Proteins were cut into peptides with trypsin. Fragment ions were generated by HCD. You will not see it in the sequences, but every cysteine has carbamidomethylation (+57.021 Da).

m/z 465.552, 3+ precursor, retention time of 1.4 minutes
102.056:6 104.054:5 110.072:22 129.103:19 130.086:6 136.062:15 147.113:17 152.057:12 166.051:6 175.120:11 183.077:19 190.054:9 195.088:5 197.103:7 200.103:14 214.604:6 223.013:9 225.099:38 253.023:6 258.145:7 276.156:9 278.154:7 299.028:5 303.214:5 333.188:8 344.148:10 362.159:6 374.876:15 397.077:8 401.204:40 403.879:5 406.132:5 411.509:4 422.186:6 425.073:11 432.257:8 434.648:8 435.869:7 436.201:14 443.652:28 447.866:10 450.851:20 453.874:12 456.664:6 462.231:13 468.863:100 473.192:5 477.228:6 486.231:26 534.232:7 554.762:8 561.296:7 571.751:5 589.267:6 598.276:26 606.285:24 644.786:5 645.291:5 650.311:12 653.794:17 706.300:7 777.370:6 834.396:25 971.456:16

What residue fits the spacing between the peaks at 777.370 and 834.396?
The step is 57.026; glycine (G) has residue mass 57.021 and matches it.

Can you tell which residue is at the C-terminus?
K, lysine.

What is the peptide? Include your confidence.
AQSHHGSEEERK (99%)

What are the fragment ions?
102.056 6 imm. E
104.054 5 n/a
110.072 22 imm. H
129.103 19 y1-H2O
130.086 6 y1-NH3
136.062 15 n/a
147.113 17 y1
152.057 12 n/a
166.051 6 n/a
175.120 11 n/a
183.077 19 b2-NH3
190.054 9 n/a
195.088 5 n/a
197.103 7 n/a
200.103 14 b2
214.604 6 n/a
223.013 9 n/a
225.099 38 n/a
253.023 6 n/a
258.145 7 n/a
276.156 9 n/a
278.154 7 n/a
299.028 5 n/a
303.214 5 y2
333.188 8 n/a
344.148 10 b7-H2O²⁺
362.159 6 int(SHH)
374.876 15 n/a
397.077 8 n/a
401.204 40 n/a
403.879 5 n/a
406.132 5 n/a
411.509 4 n/a
422.186 6 n/a
425.073 11 n/a
432.257 8 y3
434.648 8 n/a
435.869 7 n/a
436.201 14 n/a
443.652 28 n/a
447.866 10 n/a
450.851 20 n/a
453.874 12 n/a
456.664 6 n/a
462.231 13 n/a
468.863 100 n/a
473.192 5 b9-H2O²⁺
477.228 6 y8-H2O²⁺
486.231 26 y8²⁺
534.232 7 n/a
554.762 8 y9²⁺
561.296 7 y4
571.751 5 n/a
589.267 6 y10-H2O²⁺
598.276 26 y10²⁺
606.285 24 n/a
644.786 5 n/a
645.291 5 n/a
650.311 12 n/a
653.794 17 y11-NH3²⁺
706.300 7 n/a
777.370 6 y6
834.396 25 y7
971.456 16 y8

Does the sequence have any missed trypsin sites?
The chain stayed uncut after R11, which makes 1.